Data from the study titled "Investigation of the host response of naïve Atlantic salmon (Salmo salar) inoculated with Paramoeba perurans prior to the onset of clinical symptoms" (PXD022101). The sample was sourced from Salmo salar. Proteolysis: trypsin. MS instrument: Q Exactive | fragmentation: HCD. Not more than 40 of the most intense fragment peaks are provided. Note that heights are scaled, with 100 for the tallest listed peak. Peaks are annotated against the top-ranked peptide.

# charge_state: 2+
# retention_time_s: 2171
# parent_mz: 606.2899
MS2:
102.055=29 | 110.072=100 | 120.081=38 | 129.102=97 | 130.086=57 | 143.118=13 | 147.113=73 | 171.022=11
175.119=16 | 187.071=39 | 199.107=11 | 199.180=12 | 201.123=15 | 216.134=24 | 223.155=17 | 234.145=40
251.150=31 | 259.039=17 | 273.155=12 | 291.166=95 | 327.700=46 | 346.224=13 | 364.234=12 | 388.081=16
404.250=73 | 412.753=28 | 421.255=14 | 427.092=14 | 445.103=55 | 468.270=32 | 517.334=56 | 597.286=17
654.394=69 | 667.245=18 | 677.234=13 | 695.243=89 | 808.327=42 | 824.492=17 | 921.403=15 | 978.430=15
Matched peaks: 147.113 [y1+]; 234.145 [y2+]; 291.166 [y3+]; 404.250 [y4+]; 517.334 [y5+]; 654.394 [y6+]; 327.700 [y6++]; 824.492 [y8+]; 412.753 [y8++]; 259.039 [b2+]; 388.081 [b3+]; 445.103 [b4+]; 695.243 [b6+]; 808.327 [b7+]; 978.430 [b9+]; 129.102 [y1-H2O+]; 130.086 [y1-NH3+]; 216.134 [y2-H2O+]; 273.155 [y3-H2O+]; 468.270 [y9-H2O++]; 427.092 [b4-H2O+]; 677.234 [b6-H2O+]; 597.286 [prec-H2O++]; 187.071 [int(EG)]; 223.155 [int(LH-CO)]; 251.150 [int(LH)]; 364.234 [int(LHL)]; 421.255 [int(GLHL)]; 102.055 [Imm-E]; 110.072 [Imm-H]
Peptide: C[Pyro-carbamidomethyl]DEGLHLLGSK (75%)
Precursor neutral mass: 1210.565 Da